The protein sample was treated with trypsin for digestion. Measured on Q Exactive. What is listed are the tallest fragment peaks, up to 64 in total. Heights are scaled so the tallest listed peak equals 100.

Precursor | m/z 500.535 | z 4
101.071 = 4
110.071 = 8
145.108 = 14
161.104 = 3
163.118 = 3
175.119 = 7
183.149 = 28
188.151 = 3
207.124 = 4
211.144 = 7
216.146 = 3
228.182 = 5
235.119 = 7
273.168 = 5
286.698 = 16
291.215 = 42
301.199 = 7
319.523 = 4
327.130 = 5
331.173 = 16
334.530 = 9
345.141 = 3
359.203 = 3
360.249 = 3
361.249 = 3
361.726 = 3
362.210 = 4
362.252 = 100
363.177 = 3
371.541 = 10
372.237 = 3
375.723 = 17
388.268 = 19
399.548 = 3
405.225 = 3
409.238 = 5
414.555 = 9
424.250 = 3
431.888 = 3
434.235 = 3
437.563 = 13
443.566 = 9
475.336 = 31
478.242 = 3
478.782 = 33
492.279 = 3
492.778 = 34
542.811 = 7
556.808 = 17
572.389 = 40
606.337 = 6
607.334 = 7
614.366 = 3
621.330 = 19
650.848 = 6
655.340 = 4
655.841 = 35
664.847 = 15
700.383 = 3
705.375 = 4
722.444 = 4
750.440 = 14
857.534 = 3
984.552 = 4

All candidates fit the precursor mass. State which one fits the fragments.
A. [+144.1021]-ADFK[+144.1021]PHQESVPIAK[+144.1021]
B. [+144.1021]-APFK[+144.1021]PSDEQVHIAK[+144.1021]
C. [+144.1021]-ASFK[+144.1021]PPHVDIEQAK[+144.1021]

Final answer: A, [+144.1021]-ADFK[+144.1021]PHQESVPIAK[+144.1021].

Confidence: good, 90%
Peak assignments: 362.252 (y_2), 291.215 (y_1), 572.389 (y_4), 655.841 (b_9-H2O²⁺), 492.778 (b_6²⁺), 475.336 (y_3), 183.149 (int. PI-CO), 621.330 (b_8²⁺), 375.723 (b_4²⁺), 556.808 (b_7²⁺), 286.698 (y_4²⁺), 331.173 (b_2), 664.847 (b_9²⁺), 750.440 (b_4), 145.108 (whole tag), 371.541 (b_7³⁺), 414.555 (b_8³⁺), 443.566 (b_9³⁺), 110.071 (imm H), 211.144 (int. PI), 235.119 (int. PH), 327.130 (int. QES-H2O), 207.124 (int. PH-CO), 101.071 (imm Q), 705.375 (b_10-H2O²⁺), 984.552 (b_6), 722.444 (a_4), 188.151 (a_1), 345.141 (int. QES), 424.250 (b_5²⁺), 216.146 (b_1), 363.177 (int. PHQ), 478.242 (b_3)